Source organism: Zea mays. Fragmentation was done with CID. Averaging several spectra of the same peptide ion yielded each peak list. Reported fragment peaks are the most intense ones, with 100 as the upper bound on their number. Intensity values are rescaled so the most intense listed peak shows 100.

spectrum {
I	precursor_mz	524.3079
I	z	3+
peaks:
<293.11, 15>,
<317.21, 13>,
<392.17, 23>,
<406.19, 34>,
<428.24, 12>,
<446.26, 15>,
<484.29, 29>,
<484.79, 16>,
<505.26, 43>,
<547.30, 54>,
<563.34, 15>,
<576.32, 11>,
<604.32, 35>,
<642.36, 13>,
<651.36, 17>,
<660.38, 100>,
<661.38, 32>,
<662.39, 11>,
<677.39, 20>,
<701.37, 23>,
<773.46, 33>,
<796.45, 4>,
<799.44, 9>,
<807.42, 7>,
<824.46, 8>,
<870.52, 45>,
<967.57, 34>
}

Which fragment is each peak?
y3	317.21
y4	446.26
y5	547.30
y6	660.38
y7	773.46
y8	870.52
y9	967.57
y9²⁺	484.29
b3	406.19
b4	505.26
b5	604.32
b6	701.37
y4-H2O	428.24
y6-H2O	642.36
a5	576.32
internal YE	293.11
internal YEV	392.17
internal PPILTE	651.36
y9²⁺ M+1	484.79
y6 M+1	661.38
y6 M+2	662.39

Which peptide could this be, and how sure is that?
LYEVVPPILTELGK (99%)

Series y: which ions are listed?
y3, y4, y5, y6, y7, y8 and y9.

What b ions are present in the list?
b3, b4, b5 and b6.

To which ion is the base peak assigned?
The m/z 660.38 peak is y6, meaning the last 6 residues (LTELGK), charge 1+.

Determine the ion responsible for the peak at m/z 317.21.
The signal at m/z 317.21 is annotated y3: the last 3 residues (LGK), charge 1+.